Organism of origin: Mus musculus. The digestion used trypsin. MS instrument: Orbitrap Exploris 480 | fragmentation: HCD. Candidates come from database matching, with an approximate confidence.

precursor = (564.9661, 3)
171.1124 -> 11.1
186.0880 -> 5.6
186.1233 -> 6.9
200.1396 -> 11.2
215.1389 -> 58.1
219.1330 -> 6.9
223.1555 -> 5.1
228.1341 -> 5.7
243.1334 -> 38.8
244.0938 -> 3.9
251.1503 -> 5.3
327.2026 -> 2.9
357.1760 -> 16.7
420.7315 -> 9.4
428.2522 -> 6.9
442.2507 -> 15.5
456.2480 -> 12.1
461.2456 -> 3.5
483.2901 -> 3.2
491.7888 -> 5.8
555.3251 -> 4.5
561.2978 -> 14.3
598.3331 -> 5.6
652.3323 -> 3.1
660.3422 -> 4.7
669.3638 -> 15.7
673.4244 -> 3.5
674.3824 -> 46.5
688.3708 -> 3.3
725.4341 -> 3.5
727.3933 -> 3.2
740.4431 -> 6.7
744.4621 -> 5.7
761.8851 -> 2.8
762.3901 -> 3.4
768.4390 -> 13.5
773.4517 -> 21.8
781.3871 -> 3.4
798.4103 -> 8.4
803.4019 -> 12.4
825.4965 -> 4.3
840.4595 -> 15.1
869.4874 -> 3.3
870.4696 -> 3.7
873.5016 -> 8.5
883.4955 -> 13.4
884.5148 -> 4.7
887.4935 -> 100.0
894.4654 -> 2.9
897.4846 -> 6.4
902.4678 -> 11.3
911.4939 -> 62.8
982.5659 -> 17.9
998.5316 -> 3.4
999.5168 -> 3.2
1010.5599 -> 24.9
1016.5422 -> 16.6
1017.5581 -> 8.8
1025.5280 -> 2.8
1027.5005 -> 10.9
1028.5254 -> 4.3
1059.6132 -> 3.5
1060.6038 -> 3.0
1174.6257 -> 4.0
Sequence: AVANYDSVEAGEKLVK
Chance of being right: 90%
Monoisotopic mass: 1691.8730 Da
Precursor error: +2.0 ppm
Bonds covered: 6 of 15
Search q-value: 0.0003
Taxon: Mus musculus
Neutral mass: 1691.876 Da
Order taken from the database: A1-V2, A3-Y5, S7-V8, G11-K16
Peak identities: {"171.11": "b2+", "428.25": "y8-H2O++", "660.34": "y12-H2O++", "673.42": "y6+", "744.46": "y7+", "761.89": "y14++", "762.39": "y14++ 13C", "873.50": "y8+", "1059.61": "y10+", "1174.63": "y11+"}